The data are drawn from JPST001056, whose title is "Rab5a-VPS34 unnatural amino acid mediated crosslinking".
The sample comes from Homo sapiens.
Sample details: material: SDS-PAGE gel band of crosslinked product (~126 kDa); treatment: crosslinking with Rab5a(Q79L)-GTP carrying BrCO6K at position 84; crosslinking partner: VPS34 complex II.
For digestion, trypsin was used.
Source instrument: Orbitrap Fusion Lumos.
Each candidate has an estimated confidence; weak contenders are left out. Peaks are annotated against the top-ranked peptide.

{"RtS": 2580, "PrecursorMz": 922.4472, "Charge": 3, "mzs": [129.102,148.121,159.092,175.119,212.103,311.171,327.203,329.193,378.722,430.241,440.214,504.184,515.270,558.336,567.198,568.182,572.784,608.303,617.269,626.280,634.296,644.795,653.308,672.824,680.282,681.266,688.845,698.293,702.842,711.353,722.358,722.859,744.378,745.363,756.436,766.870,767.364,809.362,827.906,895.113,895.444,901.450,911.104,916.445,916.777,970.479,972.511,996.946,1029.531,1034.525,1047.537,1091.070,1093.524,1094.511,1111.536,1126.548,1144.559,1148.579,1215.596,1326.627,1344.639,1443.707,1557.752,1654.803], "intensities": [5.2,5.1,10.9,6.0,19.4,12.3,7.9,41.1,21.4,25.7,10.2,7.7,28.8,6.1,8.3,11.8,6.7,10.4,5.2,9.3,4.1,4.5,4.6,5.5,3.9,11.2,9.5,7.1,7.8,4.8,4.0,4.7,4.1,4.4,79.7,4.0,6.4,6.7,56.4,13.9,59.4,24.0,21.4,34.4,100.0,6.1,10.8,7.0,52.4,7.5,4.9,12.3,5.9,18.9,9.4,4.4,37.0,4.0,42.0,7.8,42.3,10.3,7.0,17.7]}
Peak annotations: 175.12 y1 +R, 329.19 y3 +PG, 430.24 y4 +T, 558.34 y5 +K, 756.44 y7 +PT, 378.72 y7²⁺, 972.51 y9 +SE, 1029.53 y10 +G, 515.27 y10²⁺, 1144.56 y11 +D, 572.78 y11²⁺, 1215.60 y12 +A, 608.30 y12²⁺, 1344.64 y13 +E, 672.82 y13²⁺, 1443.71 y14 +V, 722.36 y14²⁺, 1557.75 y15 +N, 1654.80 y16 +P, 827.91 y16²⁺, 970.48 y18²⁺ +VW, 1034.53 y19²⁺ +K, 1091.07 y20²⁺ +L, 1148.58 y21²⁺ +D, 698.29 b6, 1111.54 b9 +KVW, 711.35 b12²⁺ +PNV, 1126.55 y11-H2O, 1326.63 y13-H2O, 567.20 b5-H2O, 568.18 b5-NH3, 634.30 b6-CH4SO, 680.28 b6-H2O, 681.27 b6-NH3, 809.36 b7-NH3, 1047.54 b9-CH4SO, 1093.52 b9-H2O, 1094.51 b9-NH3, 653.31 b11-NH3²⁺, 702.84 b12-NH3²⁺, 766.87 b13-H2O²⁺, 767.36 b13-NH3²⁺, 996.95 b18-NH3²⁺, 916.45 precursor-H2O³⁺, 916.78 precursor-NH3³⁺, 212.10 int(PN), 311.17 int(PNV), 327.20 int(PTK), 440.21 int(PNVE), 626.28 int(PNVEAD), 159.09 imm W, 722.86 y14²⁺ 13C
First choice: QGM[Oxidation]HDLKVWPNVEADGSEPTKTPGR
Probability: 0.99
Mods: oxidation on M3
Monoisotopic mass: 2764.3239 Da
Mass error: -1.5 ppm
Matched intensity: 84%
Bond coverage: 17 of 24
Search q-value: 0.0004
Observed mass: 2764.320 Da
Residues the ladder does not order: Q1-H4, V8-W9, S17-E18, P19-T20, P23-G24